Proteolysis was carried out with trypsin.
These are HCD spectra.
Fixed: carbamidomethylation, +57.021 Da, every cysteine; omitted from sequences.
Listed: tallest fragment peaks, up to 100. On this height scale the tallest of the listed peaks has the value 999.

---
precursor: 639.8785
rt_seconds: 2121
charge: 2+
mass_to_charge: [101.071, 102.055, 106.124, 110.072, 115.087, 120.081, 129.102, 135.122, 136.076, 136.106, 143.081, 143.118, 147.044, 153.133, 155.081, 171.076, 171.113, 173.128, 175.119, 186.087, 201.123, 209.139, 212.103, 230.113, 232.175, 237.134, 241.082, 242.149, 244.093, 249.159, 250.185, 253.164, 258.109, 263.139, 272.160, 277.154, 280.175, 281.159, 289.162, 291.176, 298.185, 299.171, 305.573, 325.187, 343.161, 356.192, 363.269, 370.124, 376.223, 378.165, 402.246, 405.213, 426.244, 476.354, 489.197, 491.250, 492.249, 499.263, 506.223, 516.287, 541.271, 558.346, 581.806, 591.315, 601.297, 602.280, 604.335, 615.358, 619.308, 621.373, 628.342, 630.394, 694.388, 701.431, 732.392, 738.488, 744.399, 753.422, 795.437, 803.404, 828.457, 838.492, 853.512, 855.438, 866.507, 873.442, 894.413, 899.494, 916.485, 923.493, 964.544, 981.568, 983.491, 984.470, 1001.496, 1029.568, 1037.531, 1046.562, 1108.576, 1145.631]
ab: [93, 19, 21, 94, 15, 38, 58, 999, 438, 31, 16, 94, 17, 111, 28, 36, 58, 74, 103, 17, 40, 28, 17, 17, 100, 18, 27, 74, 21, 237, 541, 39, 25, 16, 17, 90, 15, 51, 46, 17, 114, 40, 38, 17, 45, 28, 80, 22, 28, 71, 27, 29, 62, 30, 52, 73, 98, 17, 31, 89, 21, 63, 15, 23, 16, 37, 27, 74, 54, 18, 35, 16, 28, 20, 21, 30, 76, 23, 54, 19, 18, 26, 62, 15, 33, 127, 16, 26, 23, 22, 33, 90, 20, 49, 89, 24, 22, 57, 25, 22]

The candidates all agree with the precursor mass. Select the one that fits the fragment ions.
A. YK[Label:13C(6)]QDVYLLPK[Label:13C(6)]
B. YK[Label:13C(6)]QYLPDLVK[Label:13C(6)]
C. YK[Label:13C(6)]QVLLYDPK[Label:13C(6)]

The answer is A.

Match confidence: firm, 99%
Matched peaks: y1 +K[Label:13C(6)] = 153.13, y2 +P = 250.19, y3 +L = 363.27, y4 +L = 476.35, y6 +VY = 738.49, y7 +D = 853.51, y8 +Q = 981.57, y9++ +K[Label:13C(6)] = 558.35, b2 +YK[Label:13C(6)] = 298.19, b3 +Q = 426.24, b4 +D = 541.27, b6 +VY = 803.40, b7 +L = 916.49, b8 +L = 1029.57, y1-H2O = 135.12, y1-NH3 = 136.11, y2-H2O = 232.18, y8-NH3 = 964.54, b2-H2O = 280.18, b2-NH3 = 281.16, internal QDV = 343.16, internal VYL = 376.22, internal DVY = 378.17, internal DVYL = 491.25, internal QDVY = 506.22, imm(Q) = 101.07, imm(Y) = 136.08